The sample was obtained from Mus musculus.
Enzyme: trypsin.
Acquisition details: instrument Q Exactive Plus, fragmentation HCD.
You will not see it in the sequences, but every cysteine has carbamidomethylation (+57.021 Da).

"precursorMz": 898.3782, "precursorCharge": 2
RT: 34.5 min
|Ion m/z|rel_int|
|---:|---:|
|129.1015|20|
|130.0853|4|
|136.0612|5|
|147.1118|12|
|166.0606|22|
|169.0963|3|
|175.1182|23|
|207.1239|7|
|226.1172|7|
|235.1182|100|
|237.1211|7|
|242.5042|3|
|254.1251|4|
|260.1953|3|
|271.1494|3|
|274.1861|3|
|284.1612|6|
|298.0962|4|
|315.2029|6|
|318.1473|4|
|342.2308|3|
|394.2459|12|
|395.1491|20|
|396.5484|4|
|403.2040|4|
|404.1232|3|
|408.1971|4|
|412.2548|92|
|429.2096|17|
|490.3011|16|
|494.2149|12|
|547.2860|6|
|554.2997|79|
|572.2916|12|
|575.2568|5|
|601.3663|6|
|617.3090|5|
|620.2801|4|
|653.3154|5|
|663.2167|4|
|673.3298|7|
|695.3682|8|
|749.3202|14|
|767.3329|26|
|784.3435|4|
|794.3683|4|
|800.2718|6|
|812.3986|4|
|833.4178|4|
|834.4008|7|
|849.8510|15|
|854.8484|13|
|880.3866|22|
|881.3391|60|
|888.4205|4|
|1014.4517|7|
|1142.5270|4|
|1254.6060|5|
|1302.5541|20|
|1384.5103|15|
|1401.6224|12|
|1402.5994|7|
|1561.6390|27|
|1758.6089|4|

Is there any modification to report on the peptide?
Modifications to report: none.

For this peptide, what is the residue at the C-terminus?
Lysine (K).

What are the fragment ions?
* 235.1182 = b2
* 412.2548 = y4
* 1561.6390 = y13
* 395.1491 = b3
* 1302.5541 = y11
* 129.1015 = y1-H2O
* 1384.5103 = b11
* 849.8510 = y14^2+
* 147.1118 = y1
* 394.2459 = y4-H2O
* 572.2916 = y5
* 1401.6224 = y12
* 494.2149 = b4
* 207.1239 = a2
* 673.3298 = y6
* 1014.4517 = y9
* 315.2029 = y3
* 1142.5270 = y10
* 298.0962 = int. HC
* 130.0853 = y1-NH3
* 404.1232 = int. CQD
* 169.0963 = int. PA

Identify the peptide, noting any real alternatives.
PHCVCQDPETCPPAK, 0.99

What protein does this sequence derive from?
SPARC-like protein 1 (Sparcl1, P70663), residues 438 to 452.